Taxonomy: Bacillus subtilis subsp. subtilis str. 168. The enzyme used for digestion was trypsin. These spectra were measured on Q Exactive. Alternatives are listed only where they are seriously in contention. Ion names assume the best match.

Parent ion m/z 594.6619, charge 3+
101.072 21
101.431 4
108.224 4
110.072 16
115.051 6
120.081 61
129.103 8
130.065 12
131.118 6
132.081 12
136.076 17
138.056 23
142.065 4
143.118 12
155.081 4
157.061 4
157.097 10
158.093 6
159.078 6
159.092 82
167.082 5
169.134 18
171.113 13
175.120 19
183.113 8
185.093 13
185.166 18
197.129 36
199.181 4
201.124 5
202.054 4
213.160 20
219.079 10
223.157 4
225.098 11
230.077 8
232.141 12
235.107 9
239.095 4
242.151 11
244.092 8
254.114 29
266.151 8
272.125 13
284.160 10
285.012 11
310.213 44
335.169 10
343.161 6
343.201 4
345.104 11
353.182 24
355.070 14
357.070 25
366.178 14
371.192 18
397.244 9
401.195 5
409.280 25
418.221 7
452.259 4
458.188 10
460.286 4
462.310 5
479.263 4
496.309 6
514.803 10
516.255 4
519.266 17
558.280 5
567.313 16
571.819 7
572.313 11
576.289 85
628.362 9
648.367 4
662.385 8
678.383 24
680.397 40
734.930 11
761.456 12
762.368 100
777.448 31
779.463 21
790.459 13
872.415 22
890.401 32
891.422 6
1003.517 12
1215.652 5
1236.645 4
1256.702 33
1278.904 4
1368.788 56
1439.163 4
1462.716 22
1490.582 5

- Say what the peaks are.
    762.368 y6+
  576.289 y5+
  159.092 W immonium
  310.213 internal-PVI
  680.397 b7+
  254.114 b3-H2O+
  409.280 internal-VPVI
  353.182 b4-H2O+
  872.415 y7-H2O+
  779.463 b8+
  101.072 Q immonium
  175.120 y1+
  371.192 b4+
  519.266 y4+
  567.313 b6+
  185.093 b2+
  272.125 b3+
  232.141 y2+
  761.456 b8-H2O+
  1003.517 y8+
  157.097 a2+
  284.160 internal-PSV
  266.151 internal-PSV-H2O
  662.385 b7-H2O+
  418.221 y3+
  158.093 y1-NH3+
  1215.652 y10+
  401.195 y3-NH3+
  558.280 y5-H2O+
  167.082 b2-H2O+

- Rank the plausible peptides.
  SPSVPVIVIQWGTWGR [confident, 99%]

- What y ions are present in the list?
  y1, y2, y3, y4, y5, y6, y8 and y10.